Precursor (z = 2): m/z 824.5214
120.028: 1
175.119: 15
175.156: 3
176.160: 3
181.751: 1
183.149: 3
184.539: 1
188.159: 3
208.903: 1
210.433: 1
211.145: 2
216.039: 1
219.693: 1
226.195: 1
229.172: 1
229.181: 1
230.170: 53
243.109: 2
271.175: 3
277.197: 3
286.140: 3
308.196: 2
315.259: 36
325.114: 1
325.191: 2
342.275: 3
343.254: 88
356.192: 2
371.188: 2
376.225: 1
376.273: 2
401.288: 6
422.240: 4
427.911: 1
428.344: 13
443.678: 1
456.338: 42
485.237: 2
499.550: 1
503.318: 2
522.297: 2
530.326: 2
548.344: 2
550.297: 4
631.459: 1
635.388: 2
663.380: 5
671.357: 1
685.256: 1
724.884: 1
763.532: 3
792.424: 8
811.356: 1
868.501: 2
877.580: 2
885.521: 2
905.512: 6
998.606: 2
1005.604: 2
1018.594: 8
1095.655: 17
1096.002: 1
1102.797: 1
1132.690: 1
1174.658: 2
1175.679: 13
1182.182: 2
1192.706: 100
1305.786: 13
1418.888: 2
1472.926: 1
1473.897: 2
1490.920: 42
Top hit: [+229.1629]-LIPPLNQLELLR
Chance of being right: 99%
Modified residues: a TMT 6/10/11-plex tag on the N-terminus | Chemical formula: C74[13C]4H135N18[15N]O19 | Monoisotopic mass: 1647.0286 Da | Precursor error: -0.2 ppm | Share of listed intensity explained: 77% | Bond coverage: 9 of 11 | Protein's organism: Mus musculus | Observed mass: 1647.028 Da | Order taken from the database: Q7-L8
Peak identities: 1192.706 = y10, 343.254 = b1, 230.170 = whole tag, 456.338 = b2, 315.259 = a1, 1095.655 = y9, 175.119 = y1, 1305.786 = y11, 1175.679 = y10-NH3, 428.344 = a2, 401.288 = y3, 663.380 = int PPLNQL, 550.297 = int PPLNQ, 422.240 = int PPLN, 183.149 = int IP-CO, 763.532 = b5, 271.175 = y2-NH3, 885.521 = y7, 243.109 = int NQ, 877.580 = b6, 308.196 = int IPP, 356.192 = int LNQ, 530.326 = y4, 211.145 = int IP, 998.606 = y8, 868.501 = y7-NH3, 485.237 = int NQLE

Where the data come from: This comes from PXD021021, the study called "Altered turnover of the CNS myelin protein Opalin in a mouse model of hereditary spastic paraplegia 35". The sample material stems from Mus musculus. Conditions of this sample: material: brain myelin; mixed conditions: wild type and FA2H knockout at 6, 13 and 17 months. Digestion protease: trypsin. Which instrument? LTQ Orbitrap Velos. Processing: isotope clusters collapsed and converted to charge 1; other peaks left as measured.